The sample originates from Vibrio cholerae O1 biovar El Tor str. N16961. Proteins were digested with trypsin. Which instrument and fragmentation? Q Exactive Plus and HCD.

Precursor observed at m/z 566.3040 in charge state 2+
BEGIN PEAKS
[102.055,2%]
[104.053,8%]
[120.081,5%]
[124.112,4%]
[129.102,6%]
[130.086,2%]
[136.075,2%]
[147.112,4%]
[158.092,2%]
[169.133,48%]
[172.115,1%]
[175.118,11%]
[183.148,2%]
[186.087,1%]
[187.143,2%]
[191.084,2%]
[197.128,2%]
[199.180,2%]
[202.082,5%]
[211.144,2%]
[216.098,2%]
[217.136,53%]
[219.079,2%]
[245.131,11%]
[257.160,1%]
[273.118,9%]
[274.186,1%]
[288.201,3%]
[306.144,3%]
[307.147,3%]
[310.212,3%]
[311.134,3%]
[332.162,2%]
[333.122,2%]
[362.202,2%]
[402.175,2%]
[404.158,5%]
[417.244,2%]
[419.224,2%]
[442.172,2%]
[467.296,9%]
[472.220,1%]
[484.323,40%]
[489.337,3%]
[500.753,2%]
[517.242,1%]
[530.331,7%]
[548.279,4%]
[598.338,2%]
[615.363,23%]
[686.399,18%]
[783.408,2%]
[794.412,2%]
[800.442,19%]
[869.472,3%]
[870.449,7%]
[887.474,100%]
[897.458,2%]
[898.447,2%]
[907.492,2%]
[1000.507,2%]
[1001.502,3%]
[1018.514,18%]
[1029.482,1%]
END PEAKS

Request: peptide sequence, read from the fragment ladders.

With a charge of 2+, the precursor at m/z 566.3040 amounts to 1130.593 Da as a neutral molecule.

Series: y; read from: C-terminus; start: water plus a proton (19.018):
y1 175.118: +156.100 = R
y2 274.186: +99.068 = V
y4 484.323: +210.137 = a gap, perhaps L/I + P
y5 615.363: +131.040 = M
y6 686.399: +71.036 = A
y7 800.442: +114.043 = N
y8 887.474: +87.032 = S
y9 1018.514: +131.040 = M
From the last y ion to the whole peptide (MH+): 113.09 = L/I

b ladder, starting at 1.007 for a proton, read from the N-terminus:
b2 245.131: +244.124 = a gap, perhaps F + P, or L/I + M
b3 332.162: +87.031 = S
b5 517.242: +185.080 = a gap, perhaps A + N, or G + Q

Combined: LMSNAM(210.137 Da)VR. These steps give only the mass of each gap. Each L may be isoleucine.

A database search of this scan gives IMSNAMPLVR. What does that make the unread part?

PL weighs 210.137, for the gap of 210.137.
Total: 1130.594 Da calculated, 1130.593 Da from the precursor.

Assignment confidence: high
Fragment assignments:
104.053: imm M
158.092: y1-NH3
175.118: y1
183.148: internal-PL-CO
186.087: internal-NA
191.084: internal-MS-CO
202.082: internal-SN
211.144: internal-PL
217.136: a2
219.079: internal-MS
245.131: b2
257.160: y2-NH3
273.118: internal-SNA
274.186: y2
310.212: internal-PLV
332.162: b3
333.122: internal-MSN
404.158: internal-MSNA
467.296: y4-NH3
484.323: y4
500.753: y9-H2O^2+
517.242: b5
598.338: y5-NH3
615.363: y5
686.399: y6
783.408: y7-NH3
800.442: y7
870.449: y8-NH3
887.474: y8
1000.507: y9-H2O
1018.514: y9